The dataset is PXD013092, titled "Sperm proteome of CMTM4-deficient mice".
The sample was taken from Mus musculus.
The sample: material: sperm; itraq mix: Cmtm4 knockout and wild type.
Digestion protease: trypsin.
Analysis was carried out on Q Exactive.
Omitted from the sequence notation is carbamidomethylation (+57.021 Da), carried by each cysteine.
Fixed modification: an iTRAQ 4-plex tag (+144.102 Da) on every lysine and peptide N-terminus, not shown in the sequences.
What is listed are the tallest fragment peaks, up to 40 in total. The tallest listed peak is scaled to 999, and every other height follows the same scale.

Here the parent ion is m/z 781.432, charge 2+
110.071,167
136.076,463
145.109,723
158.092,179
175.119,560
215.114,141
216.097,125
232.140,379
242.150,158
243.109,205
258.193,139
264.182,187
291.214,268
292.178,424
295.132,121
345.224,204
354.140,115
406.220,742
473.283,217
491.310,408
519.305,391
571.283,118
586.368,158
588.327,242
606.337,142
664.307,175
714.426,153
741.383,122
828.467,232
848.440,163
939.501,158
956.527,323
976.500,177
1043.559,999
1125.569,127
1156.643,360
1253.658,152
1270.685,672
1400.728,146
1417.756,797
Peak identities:
175.119 → y1 +R
232.140 → y2 +G
345.224 → y3 +I
473.283 → y4 +Q
586.368 → y5 +L
714.426 → y6 +Q
828.467 → y7 +N
956.527 → y8 +Q
1043.559 → y9 +S
1156.643 → y10 +L
1270.685 → y11 +N
292.178 → b1 +F
406.220 → b2 +N
519.305 → b3 +L
606.337 → b4 +S
848.440 → b6 +QN
976.500 → b7 +Q
158.092 → y1-17
215.114 → y2-17
939.501 → y8-17
1253.658 → y11-17
588.327 → b4-18
264.182 → a1
491.310 → a3
216.097 → internal-SQ
242.150 → internal-QL
243.109 → internal-QN
145.109 → cleaved tag
Sequences that fit:
* FNLSQNQLQIGR, almost certain, 99%
Modifications: only the fixed ones | Formula: C65[13C]3H112N21[15N]O20 | Intensity explained: 76% | Bond coverage: 11 of 11 | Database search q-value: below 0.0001 | Species: Mus musculus | Order not fixed by the main ion series: none